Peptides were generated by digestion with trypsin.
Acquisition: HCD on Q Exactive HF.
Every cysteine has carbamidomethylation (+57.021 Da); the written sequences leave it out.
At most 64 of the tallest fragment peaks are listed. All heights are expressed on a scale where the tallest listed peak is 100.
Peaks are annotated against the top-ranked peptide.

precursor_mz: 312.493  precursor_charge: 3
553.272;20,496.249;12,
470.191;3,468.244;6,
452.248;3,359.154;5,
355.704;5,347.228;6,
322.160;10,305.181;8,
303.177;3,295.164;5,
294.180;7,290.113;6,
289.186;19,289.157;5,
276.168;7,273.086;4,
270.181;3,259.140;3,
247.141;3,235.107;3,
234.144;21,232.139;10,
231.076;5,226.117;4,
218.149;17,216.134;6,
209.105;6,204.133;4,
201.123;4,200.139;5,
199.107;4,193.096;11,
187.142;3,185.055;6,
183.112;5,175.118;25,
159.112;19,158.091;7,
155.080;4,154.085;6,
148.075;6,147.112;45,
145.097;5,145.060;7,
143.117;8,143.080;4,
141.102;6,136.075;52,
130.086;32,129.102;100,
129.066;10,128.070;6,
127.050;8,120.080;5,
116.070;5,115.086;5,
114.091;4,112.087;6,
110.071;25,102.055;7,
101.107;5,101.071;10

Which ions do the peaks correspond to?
{"a1": 101.107, "imm E": 102.055, "y1-H2O": 129.102, "y1-NH3": 130.086, "y1": 147.112, "a2": 216.134, "b2-H2O": 226.117, "y2": 234.144, "y3": 347.228, "b3": 359.154, "b4-H2O": 470.191}

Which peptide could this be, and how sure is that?
KDDETLSK
Est. probability: 95%
Also possible: n/a

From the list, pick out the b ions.
b3.

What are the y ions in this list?
y1, y2 and y3.